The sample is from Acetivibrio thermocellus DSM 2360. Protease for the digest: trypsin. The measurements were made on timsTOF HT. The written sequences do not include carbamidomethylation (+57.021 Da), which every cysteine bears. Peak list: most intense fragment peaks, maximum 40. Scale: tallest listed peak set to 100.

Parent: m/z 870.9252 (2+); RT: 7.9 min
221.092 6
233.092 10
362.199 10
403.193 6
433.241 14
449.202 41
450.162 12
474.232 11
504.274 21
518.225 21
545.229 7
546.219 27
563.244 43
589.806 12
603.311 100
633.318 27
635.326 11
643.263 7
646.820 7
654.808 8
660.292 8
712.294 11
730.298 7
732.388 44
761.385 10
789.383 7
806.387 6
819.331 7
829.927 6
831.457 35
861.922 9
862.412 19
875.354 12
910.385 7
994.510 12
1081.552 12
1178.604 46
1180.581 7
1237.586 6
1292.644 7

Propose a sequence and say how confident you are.
YGLDNPSYVVEAAAGSK (confident)

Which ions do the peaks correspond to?
b2 221.092 | y4 362.199 | y5 433.241 | b4 449.202 | y6 504.274 | b5-H2O 545.229 | b5-NH3 546.219 | b5 563.244 | y12(2+) 589.806 | y7 633.318 | b6-NH3 643.263 | y13(2+) 646.820 | b6 660.292 | b7-NH3 730.298 | y8 732.388 | y16(2+) 789.383 | y9 831.457 | p-H2O(2+) 861.922 | p-NH3(2+) 862.412 | b8 910.385 | y10 994.510 | y11 1081.552 | y12 1178.604 | b11 1237.586 | y13 1292.644

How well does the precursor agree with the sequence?
The calculated m/z comes out at 870.9256, for an error of -0.4 ppm.

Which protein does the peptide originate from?
DUF4340 domain-containing protein (Cthe_2709, A3DIX9), residues 251 to 267.

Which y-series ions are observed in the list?
y4, y5, y6, y7, y8, y9, y10, y11, y12, y13 and y16.